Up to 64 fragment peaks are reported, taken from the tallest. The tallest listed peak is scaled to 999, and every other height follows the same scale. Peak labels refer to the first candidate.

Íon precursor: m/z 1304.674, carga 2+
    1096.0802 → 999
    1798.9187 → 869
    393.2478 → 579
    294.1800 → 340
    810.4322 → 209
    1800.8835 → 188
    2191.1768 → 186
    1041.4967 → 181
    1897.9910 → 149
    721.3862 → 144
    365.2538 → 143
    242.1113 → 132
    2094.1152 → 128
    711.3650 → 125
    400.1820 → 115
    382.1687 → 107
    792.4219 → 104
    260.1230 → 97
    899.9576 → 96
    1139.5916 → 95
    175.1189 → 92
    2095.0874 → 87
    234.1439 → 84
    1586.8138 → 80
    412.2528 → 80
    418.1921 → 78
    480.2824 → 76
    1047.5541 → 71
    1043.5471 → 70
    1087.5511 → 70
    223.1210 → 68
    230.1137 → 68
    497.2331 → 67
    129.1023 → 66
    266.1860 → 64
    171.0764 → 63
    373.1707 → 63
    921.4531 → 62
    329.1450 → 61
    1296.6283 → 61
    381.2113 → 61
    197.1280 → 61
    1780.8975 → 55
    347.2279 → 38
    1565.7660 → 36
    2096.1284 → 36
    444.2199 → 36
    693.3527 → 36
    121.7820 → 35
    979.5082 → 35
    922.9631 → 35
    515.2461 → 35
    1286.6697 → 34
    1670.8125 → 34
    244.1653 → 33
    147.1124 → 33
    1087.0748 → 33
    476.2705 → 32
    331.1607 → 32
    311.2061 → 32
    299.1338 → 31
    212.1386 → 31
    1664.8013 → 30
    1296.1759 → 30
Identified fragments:
129.1023 y1-H2O
147.1124 y1
171.0764 b2-H2O
197.1280 int(PV)
230.1137 int(SAA)
234.1439 y2
242.1113 b3-H2O
260.1230 b3
294.1800 int(PPV)
329.1450 int(AEQ)
331.1607 b4
347.2279 y3
381.2113 int(SPPV)
393.2478 int(PPVV)
400.1820 b5-H2O
418.1921 b5
476.2705 y4
480.2824 int(PVVPS)
497.2331 b6-H2O
515.2461 b6
693.3527 b8-H2O
711.3650 b8
792.4219 b9-H2O
810.4322 b9
899.9576 y16^2
1047.5541 y19^2
1087.0748 y20-H2O^2
1096.0802 y20^2
1139.5916 y21^2
1780.8975 y16-H2O
1798.9187 y16
1897.9910 y17
2094.1152 y19
Assignment: TSAASPPVVPSAEQSRPIVEEELSK
P(correct): 0.99
Runners-up: none
Mods: none; Elemental formula: C112H186N30O41; Calculated monoisotopic mass: 2607.3392 Da; Bonds covered: 10 of 24; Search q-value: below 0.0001

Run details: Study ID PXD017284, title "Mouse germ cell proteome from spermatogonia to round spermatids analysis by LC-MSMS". This sample is of Mus musculus origin. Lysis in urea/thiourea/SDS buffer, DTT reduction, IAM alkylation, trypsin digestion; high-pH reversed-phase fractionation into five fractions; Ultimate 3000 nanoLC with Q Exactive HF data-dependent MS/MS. Digestion of the proteins employed trypsin. Mass spectrometer: Q Exactive HF. Fragmentation method: HCD.